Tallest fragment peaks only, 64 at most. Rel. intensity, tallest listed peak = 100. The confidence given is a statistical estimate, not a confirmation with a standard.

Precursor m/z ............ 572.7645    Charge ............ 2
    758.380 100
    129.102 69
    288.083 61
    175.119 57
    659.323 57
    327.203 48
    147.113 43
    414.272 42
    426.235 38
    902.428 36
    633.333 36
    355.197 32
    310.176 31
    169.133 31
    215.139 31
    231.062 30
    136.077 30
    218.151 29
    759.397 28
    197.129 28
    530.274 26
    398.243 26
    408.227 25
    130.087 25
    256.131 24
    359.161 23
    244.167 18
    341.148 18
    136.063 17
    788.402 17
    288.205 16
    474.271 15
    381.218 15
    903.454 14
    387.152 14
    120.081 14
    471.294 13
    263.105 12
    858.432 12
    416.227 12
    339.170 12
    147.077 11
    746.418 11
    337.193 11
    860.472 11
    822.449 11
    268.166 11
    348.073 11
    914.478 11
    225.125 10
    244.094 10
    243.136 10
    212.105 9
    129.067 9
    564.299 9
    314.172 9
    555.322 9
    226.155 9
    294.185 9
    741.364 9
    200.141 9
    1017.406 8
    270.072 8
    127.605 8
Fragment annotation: 175.119 -> y1 +R | 416.227 -> y4 +GPS | 530.274 -> y5 +N | 659.323 -> y6 +E | 758.380 -> y7 +V | 914.478 -> y9 +GV | 231.062 -> b2 +DD | 288.083 -> b3 +G | 387.152 -> b4 +V | 741.364 -> y7-NH3 | 270.072 -> b3-H2O
Ranking:
1. DDGVVENGPSR: almost certain
Modifications: none
Calculated mass: 1143.5156 Da
Cleavages seen: 7 of 10
Observed mass: 1143.514 Da
Residues the ladder does not order: G8-S10

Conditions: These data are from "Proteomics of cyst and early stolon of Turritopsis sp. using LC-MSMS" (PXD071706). The sample: organism: Turritopsis sp; material: early stolon; treatment: mechanical injury. The digest was prepared with trypsin. Instrument: LTQ Orbitrap; fragmentation: HCD.